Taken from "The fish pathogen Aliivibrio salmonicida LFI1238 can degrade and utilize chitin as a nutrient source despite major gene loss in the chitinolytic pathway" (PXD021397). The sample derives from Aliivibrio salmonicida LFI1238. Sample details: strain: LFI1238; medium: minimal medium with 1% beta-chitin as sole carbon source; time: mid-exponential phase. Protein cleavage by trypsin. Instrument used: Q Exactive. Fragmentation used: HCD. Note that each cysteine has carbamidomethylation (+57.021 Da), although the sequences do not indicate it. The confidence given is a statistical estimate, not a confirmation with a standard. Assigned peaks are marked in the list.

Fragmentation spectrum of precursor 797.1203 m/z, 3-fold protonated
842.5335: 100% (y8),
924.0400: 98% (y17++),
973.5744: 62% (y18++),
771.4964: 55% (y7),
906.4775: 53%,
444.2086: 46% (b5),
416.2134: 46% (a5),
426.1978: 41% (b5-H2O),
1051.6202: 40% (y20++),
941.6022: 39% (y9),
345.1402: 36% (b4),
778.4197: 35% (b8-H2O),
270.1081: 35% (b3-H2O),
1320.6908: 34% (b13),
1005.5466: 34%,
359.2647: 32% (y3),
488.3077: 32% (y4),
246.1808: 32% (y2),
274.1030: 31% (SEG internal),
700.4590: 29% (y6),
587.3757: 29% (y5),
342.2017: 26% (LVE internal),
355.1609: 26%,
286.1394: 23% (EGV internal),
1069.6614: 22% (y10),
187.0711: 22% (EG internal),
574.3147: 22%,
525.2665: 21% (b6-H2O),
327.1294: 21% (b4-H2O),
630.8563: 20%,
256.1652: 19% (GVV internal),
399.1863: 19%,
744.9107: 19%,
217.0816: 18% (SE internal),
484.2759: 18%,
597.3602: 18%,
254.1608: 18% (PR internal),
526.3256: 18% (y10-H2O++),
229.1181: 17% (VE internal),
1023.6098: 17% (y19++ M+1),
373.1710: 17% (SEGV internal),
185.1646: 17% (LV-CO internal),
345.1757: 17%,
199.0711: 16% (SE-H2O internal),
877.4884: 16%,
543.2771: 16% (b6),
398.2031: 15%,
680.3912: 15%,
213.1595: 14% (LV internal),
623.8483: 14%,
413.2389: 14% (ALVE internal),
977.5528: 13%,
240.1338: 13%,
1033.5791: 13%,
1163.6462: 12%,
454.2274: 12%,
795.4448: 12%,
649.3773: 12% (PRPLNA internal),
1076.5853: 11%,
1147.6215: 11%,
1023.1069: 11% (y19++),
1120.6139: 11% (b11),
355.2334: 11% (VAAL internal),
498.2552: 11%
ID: ASEGVVPRPLNAEQVAALVELVK [99%]
Modified residues: none | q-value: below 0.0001 | Protein: Aconitate hydratase B (acnB, B6EL27) | Organism: Aliivibrio salmonicida | Order not fixed by the main ion series: A1-E3, P7-N11, A12-E13, V22-K23